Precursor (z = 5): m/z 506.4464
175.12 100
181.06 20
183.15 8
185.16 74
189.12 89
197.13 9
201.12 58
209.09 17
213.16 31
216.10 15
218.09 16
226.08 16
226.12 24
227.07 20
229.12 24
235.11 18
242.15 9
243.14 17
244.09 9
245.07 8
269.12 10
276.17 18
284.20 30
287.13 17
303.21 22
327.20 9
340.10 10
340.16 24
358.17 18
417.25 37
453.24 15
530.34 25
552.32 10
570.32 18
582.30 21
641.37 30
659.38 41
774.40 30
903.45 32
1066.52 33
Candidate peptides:
1) N[+0.9840]MQDVVEDFKVRYEDEINKR (70%)
2) NMQ[+0.9840]DVVEDFKVRYEDEINKR (10%)
3) NMQDVVEDFKVRYEDEINKR as its M+1 isotope (10%)
From protein: Keratin, type II cytoskeletal 75 (KRT75, O95678) | Organism: Homo sapiens | Measured neutral mass: 2527.196 Da
Peak assignments (first sequence):
  175.12 y1
  303.21 y2
  417.25 y3
  530.34 y4
  659.38 y5
  774.40 y6
  903.45 y7
  1066.52 y8
  641.37 y5-H2O

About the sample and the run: organism=Homo sapiens. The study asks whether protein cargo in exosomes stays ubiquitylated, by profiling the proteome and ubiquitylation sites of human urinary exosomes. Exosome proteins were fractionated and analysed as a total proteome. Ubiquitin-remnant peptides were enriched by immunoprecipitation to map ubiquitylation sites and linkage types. Recorded for this sample: material: urinary exosomes. Protease: trypsin. The peptide ions were fragmented by HCD.